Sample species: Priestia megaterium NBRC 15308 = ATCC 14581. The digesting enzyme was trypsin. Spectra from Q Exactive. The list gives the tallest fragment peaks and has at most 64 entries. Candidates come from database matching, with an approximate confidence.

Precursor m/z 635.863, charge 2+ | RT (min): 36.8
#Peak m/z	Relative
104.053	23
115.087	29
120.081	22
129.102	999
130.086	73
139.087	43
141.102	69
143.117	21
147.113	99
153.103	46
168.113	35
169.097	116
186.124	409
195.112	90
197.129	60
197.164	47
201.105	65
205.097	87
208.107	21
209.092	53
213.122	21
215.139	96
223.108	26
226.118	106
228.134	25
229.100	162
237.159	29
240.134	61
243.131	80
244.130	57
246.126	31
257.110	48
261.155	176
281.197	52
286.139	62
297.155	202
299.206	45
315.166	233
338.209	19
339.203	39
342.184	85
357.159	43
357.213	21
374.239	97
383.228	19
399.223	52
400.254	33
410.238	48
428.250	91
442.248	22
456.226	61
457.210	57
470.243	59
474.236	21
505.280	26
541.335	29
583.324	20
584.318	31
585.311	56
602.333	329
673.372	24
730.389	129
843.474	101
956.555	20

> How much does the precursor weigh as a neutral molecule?
Take the m/z, subtract 1.00728, multiply what remains by 2, and you get 1269.711 Da.

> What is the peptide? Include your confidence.
1. GKEILGAPMLNK (confidence 99%)

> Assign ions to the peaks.
104.05 [immonium M] | 129.10 [y1-H2O] | 130.09 [y1-NH3] | 147.11 [y1] | 168.11 [b2-H2O] | 169.10 [b2-NH3] | 186.12 [b2] | 201.11 [int(PM-CO)] | 215.14 [int(EI-CO)] | 226.12 [int(GAP)] | 228.13 [int(LN)] | 229.10 [int(PM)] | 243.13 [int(EI)] | 244.13 [y2-NH3] | 261.16 [y2] | 297.16 [b3-H2O] | 315.17 [b3] | 339.20 [int(LGAP)] | 342.18 [int(PML)] | 357.16 [int(GAPM)] | 357.21 [y3-NH3] | 374.24 [y3] | 400.25 [a4] | 410.24 [b4-H2O] | 428.25 [b4] | 456.23 [int(PMLN)] | 505.28 [y4] | 541.34 [b5] | 585.31 [y5-NH3] | 602.33 [y5] | 673.37 [y6] | 730.39 [y7] | 843.47 [y8] | 956.56 [y9]

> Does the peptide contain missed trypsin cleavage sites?
1 found, after K2.

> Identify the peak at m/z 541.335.
m/z 541.335 corresponds to b5, i.e. the first 5 residues (GKEIL), charge 1+.

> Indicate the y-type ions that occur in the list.
y1, y2, y3, y4, y5, y6, y7, y8 and y9.

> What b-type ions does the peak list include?
b2, b3, b4 and b5.